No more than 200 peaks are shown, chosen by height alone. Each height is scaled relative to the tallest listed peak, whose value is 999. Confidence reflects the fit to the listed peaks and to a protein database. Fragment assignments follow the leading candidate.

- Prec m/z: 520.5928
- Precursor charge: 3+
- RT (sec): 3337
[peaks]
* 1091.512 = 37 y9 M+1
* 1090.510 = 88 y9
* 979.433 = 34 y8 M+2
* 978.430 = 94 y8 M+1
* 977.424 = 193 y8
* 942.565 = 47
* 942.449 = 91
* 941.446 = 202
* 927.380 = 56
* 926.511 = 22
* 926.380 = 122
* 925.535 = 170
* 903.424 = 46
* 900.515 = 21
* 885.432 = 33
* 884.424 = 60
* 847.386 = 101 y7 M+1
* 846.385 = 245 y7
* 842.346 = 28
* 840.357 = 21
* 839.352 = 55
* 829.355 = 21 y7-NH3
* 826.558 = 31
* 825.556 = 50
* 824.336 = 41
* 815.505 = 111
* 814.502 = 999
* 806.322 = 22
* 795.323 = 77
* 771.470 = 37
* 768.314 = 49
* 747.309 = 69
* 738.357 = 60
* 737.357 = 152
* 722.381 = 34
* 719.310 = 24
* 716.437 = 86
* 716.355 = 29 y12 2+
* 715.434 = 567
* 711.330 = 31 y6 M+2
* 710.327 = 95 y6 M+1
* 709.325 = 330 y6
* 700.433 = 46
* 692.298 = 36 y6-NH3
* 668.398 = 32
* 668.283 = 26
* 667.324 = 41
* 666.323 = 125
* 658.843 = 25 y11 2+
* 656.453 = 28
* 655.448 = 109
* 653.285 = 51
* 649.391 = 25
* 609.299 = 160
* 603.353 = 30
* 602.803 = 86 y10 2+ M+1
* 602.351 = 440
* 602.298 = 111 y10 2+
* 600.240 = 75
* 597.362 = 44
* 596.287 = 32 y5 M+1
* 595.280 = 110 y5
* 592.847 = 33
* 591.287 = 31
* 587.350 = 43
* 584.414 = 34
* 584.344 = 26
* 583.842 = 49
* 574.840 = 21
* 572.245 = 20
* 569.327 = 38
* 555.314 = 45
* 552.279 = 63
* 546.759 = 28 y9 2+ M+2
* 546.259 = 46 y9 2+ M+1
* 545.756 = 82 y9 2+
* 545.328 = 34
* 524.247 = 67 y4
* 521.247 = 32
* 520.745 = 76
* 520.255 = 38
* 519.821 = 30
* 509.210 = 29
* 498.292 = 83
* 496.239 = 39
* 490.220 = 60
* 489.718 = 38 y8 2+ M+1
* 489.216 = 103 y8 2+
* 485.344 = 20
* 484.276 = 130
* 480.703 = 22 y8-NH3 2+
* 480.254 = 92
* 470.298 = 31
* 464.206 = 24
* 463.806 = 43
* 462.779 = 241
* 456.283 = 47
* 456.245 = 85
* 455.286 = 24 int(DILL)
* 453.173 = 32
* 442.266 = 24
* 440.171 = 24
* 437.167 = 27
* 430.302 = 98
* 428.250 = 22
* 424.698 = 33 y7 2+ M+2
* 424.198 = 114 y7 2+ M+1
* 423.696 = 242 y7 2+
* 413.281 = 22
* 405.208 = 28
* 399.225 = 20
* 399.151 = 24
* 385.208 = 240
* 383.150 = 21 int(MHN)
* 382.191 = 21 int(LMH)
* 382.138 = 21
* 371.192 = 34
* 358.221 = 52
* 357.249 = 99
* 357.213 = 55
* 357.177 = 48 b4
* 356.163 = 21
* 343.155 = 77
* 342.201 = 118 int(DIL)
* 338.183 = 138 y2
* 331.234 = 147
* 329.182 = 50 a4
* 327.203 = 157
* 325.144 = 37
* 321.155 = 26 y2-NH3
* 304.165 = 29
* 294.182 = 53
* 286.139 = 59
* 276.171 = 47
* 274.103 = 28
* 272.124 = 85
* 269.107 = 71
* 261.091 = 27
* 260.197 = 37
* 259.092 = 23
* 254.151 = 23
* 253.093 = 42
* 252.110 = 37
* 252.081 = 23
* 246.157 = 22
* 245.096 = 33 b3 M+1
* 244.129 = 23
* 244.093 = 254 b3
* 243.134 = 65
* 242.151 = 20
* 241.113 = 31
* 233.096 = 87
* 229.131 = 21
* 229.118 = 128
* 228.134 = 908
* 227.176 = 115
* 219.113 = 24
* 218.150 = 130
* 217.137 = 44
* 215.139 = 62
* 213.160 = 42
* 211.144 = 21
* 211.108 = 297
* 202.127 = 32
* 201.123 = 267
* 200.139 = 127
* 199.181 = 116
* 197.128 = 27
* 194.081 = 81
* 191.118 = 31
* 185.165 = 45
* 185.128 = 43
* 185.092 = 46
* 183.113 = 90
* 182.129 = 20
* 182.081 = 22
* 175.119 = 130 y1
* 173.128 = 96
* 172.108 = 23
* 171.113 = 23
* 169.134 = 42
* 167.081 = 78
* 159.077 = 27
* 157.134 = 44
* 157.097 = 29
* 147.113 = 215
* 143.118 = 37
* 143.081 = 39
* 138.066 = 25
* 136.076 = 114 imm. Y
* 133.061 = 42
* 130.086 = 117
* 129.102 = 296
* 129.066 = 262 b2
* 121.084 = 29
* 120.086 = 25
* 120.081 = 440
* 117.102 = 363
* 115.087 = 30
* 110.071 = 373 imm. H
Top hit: GADILLMHNAGEYR, firm
Formula: C67H106N20O21S
Intensity explained: 24%
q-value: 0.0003
Order not shown by the fragments: G1-A2, G11-E12
Probable second peptide in the scan: VQVIGDVIAK (2+, m/z 521.32): 147.113 y1, 218.150 y2, 228.134 b2, 327.203 b3, 331.234 y3, 430.302 y4, 545.328 y5, 602.351 y6, 715.434 y7, 814.502 y8, 942.565 y9

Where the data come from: Digested with trypsin. Setup: Orbitrap Exploris 480, HCD.